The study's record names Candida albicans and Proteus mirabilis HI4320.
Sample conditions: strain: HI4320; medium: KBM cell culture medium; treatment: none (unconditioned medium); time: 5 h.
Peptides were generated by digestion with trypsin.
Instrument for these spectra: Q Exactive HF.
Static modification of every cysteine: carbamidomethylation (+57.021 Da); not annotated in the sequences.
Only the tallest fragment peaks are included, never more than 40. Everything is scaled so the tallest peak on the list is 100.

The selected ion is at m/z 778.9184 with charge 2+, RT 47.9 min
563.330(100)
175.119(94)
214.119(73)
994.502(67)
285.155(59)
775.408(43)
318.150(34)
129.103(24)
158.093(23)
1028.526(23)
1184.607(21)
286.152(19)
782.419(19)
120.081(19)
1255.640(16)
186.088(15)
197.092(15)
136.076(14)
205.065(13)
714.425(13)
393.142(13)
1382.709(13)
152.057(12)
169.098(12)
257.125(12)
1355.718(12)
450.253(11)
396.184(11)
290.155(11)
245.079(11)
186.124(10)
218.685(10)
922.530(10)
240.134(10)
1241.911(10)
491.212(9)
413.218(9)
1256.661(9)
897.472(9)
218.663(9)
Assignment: VNAAGVNRPDIFQR, very high, 99%
Elemental formula: C67H109N23O20
Error: +0.2 ppm
Intensity explained: 73%
Bonds covered: 7 of 13
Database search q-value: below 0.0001
Observed mass: 1555.822 Da
Ions assigned: {"imm. F": 120.081, "y(1)-NH3": 158.093, "y(1)": 175.119, "internal-NA": 186.088, "a(2)": 186.124, "b(2)-NH3": 197.092, "b(2)": 214.119, "internal-NAA": 257.125, "b(3)": 285.155, "y(2)-NH3": 286.152, "b(5)-NH3": 396.184, "b(5)": 413.218, "y(3)": 450.253, "y(4)": 563.330, "y(6)": 775.408, "b(8)": 782.419, "b(10)": 994.502, "y(8)-NH3": 1028.526, "y(10)-NH3": 1184.607, "y(11)-NH3": 1255.640, "b(13)": 1382.709}